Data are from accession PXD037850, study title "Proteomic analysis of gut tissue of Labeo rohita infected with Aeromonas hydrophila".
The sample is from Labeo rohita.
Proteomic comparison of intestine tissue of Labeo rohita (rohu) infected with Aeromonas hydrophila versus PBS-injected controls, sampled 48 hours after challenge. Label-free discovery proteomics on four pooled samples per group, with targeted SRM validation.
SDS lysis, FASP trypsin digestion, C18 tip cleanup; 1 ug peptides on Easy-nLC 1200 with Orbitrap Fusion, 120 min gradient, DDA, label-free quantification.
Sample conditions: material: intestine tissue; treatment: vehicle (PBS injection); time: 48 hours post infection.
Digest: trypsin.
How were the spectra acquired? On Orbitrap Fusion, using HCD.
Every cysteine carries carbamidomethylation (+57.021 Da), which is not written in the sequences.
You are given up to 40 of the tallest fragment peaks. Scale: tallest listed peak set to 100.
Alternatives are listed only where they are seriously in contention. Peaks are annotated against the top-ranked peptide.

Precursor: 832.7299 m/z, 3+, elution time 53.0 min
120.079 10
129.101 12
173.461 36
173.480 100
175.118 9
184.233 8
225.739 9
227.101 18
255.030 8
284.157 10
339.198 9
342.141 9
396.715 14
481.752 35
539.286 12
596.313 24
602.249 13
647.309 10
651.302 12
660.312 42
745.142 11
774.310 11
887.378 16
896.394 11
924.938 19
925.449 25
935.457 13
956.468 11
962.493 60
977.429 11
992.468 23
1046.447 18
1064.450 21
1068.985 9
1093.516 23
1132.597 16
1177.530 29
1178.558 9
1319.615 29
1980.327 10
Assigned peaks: 935.457 -> y9 | 992.468 -> y10 | 1093.516 -> y11 | 1319.615 -> y13 | 660.312 -> y13^2+ | 977.429 -> b9 | 1064.450 -> b10 | 1177.530 -> b11 | 129.101 -> y1-H2O | 651.302 -> y13-H2O^2+ | 1046.447 -> b10-H2O | 120.079 -> Imm-F
Candidate sequences:
- SKGQEFDNASLPETGSGCQGSVLK (prob. 0.90)
Molecular formula: C103H166N30O40S
Backbone bonds with an ion: 6 of 23
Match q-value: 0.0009
Source protein: exo-alpha-sialidase (ROHU_020458, A0A498NC87)
Taxon: Labeo rohita
Residues whose order the peaks leave open: S1-A9, P12-E13, S16-K24